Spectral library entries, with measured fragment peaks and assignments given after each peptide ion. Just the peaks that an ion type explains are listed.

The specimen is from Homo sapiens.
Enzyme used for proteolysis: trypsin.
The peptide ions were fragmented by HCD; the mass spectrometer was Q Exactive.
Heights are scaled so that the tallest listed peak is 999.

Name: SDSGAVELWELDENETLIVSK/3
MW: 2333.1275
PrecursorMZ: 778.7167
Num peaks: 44
175.070 204 a2
201.122 191 internal VE-CO
203.065 355 b2
215.138 313 y4-NH3(2+)
216.097 364 internal SGA
216.132 174 y2-H2O
226.081 118 internal EN-H2O
228.134 112 internal GAV
229.117 348 internal VE
234.143 999 y2
244.091 189 internal EN
245.074 181 internal DE
288.134 114 internal WE-CO
300.171 168 internal LW
315.162 125 internal SGAV
316.126 315 internal WE
329.107 155 b4-H2O
333.211 848 y3
345.139 114 internal NET
400.144 350 b5-H2O
418.154 377 b5
429.212 264 internal ELW
446.295 484 y4
499.210 185 b6-H2O
517.222 299 b6
559.378 230 y5
628.251 199 b7-H2O
646.261 282 b7
660.421 435 y6
741.332 173 b8-H2O
759.349 292 b8
789.470 287 y7
903.514 414 y8
927.406 142 b9-H2O
945.420 211 b9
958.984 203 y16(2+)
1014.525 133 y9-H2O
1015.527 334 y9-NH3
1032.554 295 y9
1074.464 179 b10
1130.549 122 y10-NH3
1147.579 636 y10
1260.665 314 y11
1389.700 165 y12
Assignment confidence: almost certain, 99%

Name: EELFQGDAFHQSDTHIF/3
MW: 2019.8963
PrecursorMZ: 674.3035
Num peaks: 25
231.096 700 a2
239.112 275 internal TH
241.080 403 b2-H2O
251.149 97 internal HI
259.090 999 b2
261.158 146 y2-H2O
276.133 230 internal FQ
279.168 197 y2
352.197 129 internal THI
354.166 396 b3-H2O
372.176 173 b3
416.226 138 y3
492.725 115 y8(2+)
501.231 108 b4-H2O
517.274 173 y4
686.285 246 b12-H2O(2+)
687.802 290 y12(2+)
719.328 134 y6
742.828 193 y13-H2O(2+)
743.319 320 y13-NH3(2+)
751.837 96 y13(2+)
825.369 149 y14(2+)
847.381 119 y7
984.450 210 y8
1374.601 113 y12
Assignment confidence: almost certain, 99%

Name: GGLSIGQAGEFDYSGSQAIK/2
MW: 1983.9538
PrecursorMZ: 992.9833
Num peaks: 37
147.112 231 y1
173.127 181 internal LS-CO
183.112 101 internal LS-H2O
186.086 153 internal GQ
198.086 453 internal SQ-H2O
200.138 165 a3
201.122 237 internal LS
216.096 93 internal SQ
228.133 305 b3
257.123 77 internal GQA
260.195 121 y2
287.169 93 a4
297.154 999 b4-H2O
299.168 120 internal IGQ
315.164 482 b4
331.232 106 y3
344.154 76 internal GSQA
400.254 174 a5
410.239 206 b5-H2O
428.250 89 b5
459.290 93 y4
546.321 93 y5
603.342 267 y6
666.356 88 b8-H2O
684.365 85 b8
690.376 387 y7
853.436 511 y8
968.464 289 y9
1115.531 462 y10
1244.577 157 y11
1283.577 79 y12-H2O
1284.575 82 y12-NH3
1301.594 886 y12
1372.632 674 y13
1483.665 131 y14-NH3
1540.690 103 y15-NH3
1557.711 770 y15
Assignment confidence: almost certain, 99%

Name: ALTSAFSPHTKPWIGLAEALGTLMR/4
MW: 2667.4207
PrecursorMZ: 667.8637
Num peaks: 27
185.127 417 b2
187.143 92 internal LT-CO
197.127 421 internal LT-H2O
201.085 79 internal AE
215.138 90 internal LT
235.117 86 internal PH
242.112 187 internal TSA-H2O
242.149 107 internal GLA
260.123 84 internal TSA
272.123 63 internal AEA
284.137 82 internal PW
286.174 66 b3
306.155 69 y2
520.288 150 y4
559.298 113 y5-H2O
577.310 999 y5
690.393 390 y6
761.429 356 y7
872.463 71 y8-H2O
890.472 280 y8
947.521 91 y17(2+)
961.507 322 y9
1074.594 167 y10
1113.606 64 y11-H2O
1131.616 296 y11
1139.597 140 y21-H2O(2+)
1527.840 97 y14
Assignment confidence: almost certain, 99%